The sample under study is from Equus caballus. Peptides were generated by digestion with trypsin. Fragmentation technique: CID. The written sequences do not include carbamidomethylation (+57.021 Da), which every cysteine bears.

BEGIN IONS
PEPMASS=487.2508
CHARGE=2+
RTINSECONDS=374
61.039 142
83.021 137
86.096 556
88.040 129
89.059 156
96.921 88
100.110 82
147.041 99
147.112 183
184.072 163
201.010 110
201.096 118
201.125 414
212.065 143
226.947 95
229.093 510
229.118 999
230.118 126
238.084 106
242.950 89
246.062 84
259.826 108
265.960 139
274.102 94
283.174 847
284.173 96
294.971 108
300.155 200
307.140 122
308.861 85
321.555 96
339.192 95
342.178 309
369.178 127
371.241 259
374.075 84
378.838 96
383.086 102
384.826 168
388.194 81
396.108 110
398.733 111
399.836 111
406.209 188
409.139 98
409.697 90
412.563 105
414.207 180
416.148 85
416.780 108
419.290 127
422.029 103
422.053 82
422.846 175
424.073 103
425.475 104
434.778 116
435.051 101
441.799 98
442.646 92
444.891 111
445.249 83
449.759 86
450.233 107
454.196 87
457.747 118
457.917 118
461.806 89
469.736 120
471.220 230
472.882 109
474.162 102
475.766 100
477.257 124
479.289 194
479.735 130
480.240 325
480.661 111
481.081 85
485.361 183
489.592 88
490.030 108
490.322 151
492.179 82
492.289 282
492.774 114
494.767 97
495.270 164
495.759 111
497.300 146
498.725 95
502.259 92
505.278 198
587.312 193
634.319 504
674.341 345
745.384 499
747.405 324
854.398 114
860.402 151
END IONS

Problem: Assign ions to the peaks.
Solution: 371.24 (y3); 587.31 (y5); 674.34 (y6); 745.38 (y7); 860.40 (y8); 229.12 (b2); 300.16 (b3); 369.18 (b4-H2O); 201.13 (a2); 274.10 (internal DAS); 86.10 (immonium L/I); 88.04 (immonium D)

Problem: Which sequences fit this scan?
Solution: LDASTDPVR
Reliability: near certain, 98%
Could also be: none

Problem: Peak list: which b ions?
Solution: b2 and b3.

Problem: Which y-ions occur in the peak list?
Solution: y3, y5, y6, y7 and y8.